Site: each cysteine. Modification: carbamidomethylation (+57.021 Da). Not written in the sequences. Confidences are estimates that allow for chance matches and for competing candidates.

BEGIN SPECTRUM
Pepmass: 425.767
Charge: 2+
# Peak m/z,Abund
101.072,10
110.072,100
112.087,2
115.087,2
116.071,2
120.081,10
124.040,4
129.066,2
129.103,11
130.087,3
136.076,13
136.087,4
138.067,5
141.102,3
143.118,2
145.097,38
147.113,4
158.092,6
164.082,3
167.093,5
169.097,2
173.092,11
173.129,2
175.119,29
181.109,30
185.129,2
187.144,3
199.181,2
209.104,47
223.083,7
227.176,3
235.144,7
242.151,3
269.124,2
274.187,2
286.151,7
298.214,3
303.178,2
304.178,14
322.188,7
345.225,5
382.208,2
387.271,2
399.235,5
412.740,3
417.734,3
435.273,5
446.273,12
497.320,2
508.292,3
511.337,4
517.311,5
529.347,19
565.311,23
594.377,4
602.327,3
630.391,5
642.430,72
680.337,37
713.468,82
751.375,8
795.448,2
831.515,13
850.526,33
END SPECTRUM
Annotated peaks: immonium Q 101.072 | immonium H 110.072 | immonium R-17 112.087 | y1-17 158.092 | y1 175.119 | a2 181.109 | int. AL 185.129 | int. LL-28 199.181 | b2 209.104 | int. LL 227.176 | int. LQ 242.151 | y2-17 286.151 | int. ALL 298.214 | y2 303.178 | b3-18 304.178 | b3 322.188 | y3-17 399.235 | b4 435.273 | y4-18 511.337 | y4 529.347 | y5 642.430 | y6 713.468 | p 850.526
Peptide call: HALLLQR - 99%
Monoisotopic mass: 849.5185 Da
Matched intensity: 63%
Backbone bonds with an ion: 6 of 6
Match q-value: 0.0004
From protein: Sarcoplasmic reticulum glycoprotein, putative (Tb04.1H19.730, Q584E9)
Taxon: Trypanosoma brucei
Measured neutral mass: 849.519 Da

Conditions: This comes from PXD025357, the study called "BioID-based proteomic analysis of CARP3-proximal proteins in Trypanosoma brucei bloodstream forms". Taxonomy: Trypanosoma brucei. Sample conditions: material: cells; time: bloodstream form. Digestion was done with trypsin. Acquisition instrument: Q Exactive. Processing: isotope clusters collapsed and converted to charge 1; other peaks left as measured.